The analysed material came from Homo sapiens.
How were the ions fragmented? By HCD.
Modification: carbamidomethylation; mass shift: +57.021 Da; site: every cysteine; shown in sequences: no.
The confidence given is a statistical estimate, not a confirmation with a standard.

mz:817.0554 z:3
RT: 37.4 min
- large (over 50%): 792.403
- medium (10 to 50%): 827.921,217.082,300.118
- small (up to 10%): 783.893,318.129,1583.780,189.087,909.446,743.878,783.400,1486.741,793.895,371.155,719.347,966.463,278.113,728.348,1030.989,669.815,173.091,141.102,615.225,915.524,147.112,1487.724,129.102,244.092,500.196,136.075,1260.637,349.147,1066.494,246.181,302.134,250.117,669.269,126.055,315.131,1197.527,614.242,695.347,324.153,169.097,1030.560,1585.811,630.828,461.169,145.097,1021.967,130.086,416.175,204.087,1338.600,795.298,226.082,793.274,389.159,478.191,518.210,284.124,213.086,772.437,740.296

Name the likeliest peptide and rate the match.
SETAENYAPPETEDVSNRNVVK (99%)

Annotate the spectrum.
129.102 → y1-H2O
130.086 → y1-NH3
136.075 → immonium Y
141.102 → int AP-CO
145.097 → int TA-CO
147.112 → y1
169.097 → int AP
173.091 → int TA
189.087 → a2
217.082 → b2
226.082 → int EN-H2O
244.092 → int EN
246.181 → y2
250.117 → int NY-CO
278.113 → int NY
284.124 → int ETA-H2O
300.118 → b3-H2O
302.134 → int ETA
315.131 → int AEN
318.129 → b3
324.153 → int PPE
349.147 → int NYA
371.155 → b4-H2O
416.175 → int TAEN
478.191 → int AENY
500.196 → b5-H2O
518.210 → b5
614.242 → b6-H2O
615.225 → b6-NH3
630.828 → y11++
669.269 → int PPETED
695.347 → y12++
743.878 → y13++
783.400 → y14-H2O++
783.893 → y14-NH3++
792.403 → y14++
827.921 → y15++
909.446 → y16++
915.524 → y8
966.463 → y17++
1030.560 → y9
1030.989 → y18++
1260.637 → y11
1486.741 → y13
1583.780 → y14